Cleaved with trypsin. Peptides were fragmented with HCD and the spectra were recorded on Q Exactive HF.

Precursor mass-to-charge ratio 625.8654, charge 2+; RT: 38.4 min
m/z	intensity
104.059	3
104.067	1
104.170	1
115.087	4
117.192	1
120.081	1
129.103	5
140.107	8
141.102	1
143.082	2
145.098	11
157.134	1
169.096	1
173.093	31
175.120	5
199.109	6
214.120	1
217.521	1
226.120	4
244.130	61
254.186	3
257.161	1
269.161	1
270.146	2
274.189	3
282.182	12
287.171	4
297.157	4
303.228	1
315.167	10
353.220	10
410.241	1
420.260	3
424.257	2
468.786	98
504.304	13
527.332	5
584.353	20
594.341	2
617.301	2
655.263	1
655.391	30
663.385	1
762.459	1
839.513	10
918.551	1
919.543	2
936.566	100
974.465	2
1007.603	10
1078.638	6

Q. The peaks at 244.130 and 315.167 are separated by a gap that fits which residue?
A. Between the peaks lies a gap of 71.037, matching alanine (A), for which the residue mass is 71.037.

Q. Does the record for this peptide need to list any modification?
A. Yes, modified as follows: propionylation on K6.

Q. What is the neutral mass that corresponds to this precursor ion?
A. Neutral mass = 2 × (m/z − 1.00728) = 1249.716 Da.

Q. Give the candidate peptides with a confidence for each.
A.
- TAAAPK[+56.0262]AGPGVVR (90%)

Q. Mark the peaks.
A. int. AA-CO (115.087) | int. AP-CO (141.102) | int. AA (143.082) | a2+ (145.098) | int. AP (169.096) | b2+ (173.093) | y1+ (175.120) | int. AAA (214.120) | b3-H2O+ (226.120) | b3+ (244.130) | int. PK[+56.0262]-CO (254.186) | y2-NH3+ (257.161) | y2+ (274.189) | int. PK[+56.0262] (282.182) | a4+ (287.171) | b4-H2O+ (297.157) | b4+ (315.167) | int. APK[+56.0262] (353.220) | int. PK[+56.0262]AG (410.241) | y8++ (420.260) | int. AAPK[+56.0262] (424.257) | y9++ (468.786) | y10++ (504.304) | y5+ (527.332) | y6+ (584.353) | y7+ (655.391) | y8+ (839.513) | y9-NH3+ (919.543) | y9+ (936.566) | y10+ (1007.603) | y11+ (1078.638)

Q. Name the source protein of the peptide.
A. Microtubule-associated protein RP/EB family member 1 (MAPRE1, Q15691), residues 169 to 181.